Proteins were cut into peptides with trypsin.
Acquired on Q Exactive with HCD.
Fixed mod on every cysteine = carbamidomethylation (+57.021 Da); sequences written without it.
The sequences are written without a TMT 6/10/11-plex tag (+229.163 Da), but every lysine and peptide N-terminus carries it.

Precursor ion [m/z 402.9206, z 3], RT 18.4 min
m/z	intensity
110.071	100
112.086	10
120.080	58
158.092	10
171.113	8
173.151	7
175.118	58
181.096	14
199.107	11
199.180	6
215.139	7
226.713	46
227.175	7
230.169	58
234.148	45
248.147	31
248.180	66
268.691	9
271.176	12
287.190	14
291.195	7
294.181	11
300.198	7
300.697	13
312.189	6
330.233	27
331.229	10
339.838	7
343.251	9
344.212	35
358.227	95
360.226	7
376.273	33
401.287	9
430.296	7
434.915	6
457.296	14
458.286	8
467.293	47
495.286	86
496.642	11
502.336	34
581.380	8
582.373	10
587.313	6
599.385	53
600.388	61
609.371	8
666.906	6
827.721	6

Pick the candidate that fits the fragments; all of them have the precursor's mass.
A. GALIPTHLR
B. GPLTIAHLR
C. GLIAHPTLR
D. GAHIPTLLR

Candidate D: GAHIPTLLR. Ion types: b and y; matched: 4 for A, 3 for B, 3 for C and 9 for D.

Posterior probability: 0.99
Assigned peaks:
* 110.071 = imm. H
* 358.227 = b2
* 495.286 = b3
* 230.169 = intact tag
* 175.118 = y1
* 599.385 = y5
* 467.293 = a3
* 344.212 = b5-H2O 2+
* 502.336 = y4
* 248.147 = b3 2+
* 330.233 = a2
* 181.096 = internal PT-H2O
* 287.190 = b1
* 271.176 = y2-NH3
* 199.107 = internal PT
* 294.181 = internal IPT-H2O
* 112.086 = imm. R-NH3
* 158.092 = y1-NH3
* 401.287 = y3
* 581.380 = y5-H2O
* 171.113 = internal PT-CO
* 215.139 = internal TL
* 227.175 = internal LL
* 300.198 = y5 2+
* 312.189 = internal IPT
* 199.180 = internal LL-CO